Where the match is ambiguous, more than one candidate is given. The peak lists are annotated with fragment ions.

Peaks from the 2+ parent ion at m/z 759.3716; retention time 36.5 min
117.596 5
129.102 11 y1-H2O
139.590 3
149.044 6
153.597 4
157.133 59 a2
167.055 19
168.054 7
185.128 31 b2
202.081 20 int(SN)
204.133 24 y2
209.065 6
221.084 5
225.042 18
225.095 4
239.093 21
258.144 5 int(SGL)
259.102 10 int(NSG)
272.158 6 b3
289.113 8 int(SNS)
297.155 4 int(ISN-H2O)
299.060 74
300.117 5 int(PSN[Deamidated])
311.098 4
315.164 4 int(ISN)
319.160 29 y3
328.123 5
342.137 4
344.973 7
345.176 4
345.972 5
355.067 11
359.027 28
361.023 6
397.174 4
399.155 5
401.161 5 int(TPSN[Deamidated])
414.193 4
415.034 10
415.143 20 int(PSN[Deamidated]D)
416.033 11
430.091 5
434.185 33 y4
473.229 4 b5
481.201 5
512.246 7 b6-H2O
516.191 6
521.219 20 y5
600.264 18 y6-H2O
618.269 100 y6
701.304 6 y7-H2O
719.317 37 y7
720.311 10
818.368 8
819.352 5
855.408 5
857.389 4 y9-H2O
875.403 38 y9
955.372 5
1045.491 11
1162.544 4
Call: AISNSGLGVTPSN[Deamidated]DGK
Confidence: confident
PTMs: deamidation on N13
Calculated mass: 1516.7369 Da
Precursor mass error: -5.4 ppm
Bond coverage: 10 of 15
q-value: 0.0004
Measured neutral mass: 1516.729 Da
Order not fixed by the main ion series: A1-I2, N4-S5, G6-L7, G8-V9, G15-K16

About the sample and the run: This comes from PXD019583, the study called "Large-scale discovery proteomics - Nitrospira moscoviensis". Organism(s): Nitrospira moscoviensis. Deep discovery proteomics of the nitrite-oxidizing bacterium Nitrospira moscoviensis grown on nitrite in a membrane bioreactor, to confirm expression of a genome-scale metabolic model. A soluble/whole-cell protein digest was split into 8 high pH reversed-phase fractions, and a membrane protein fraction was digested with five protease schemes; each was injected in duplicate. Recorded for this sample: run type: fraction series; strain: M-1; genome: NZ_CP011801.1; material: cells; medium: NOB mineral salts medium with nitrite; setting: membrane bioreactor, steady state; extract: soluble protein fraction, high pH reversed-phase fractionated; fraction: high pH fraction 2. The proteins were cleaved with trypsin. Instrument of acquisition: Q Exactive.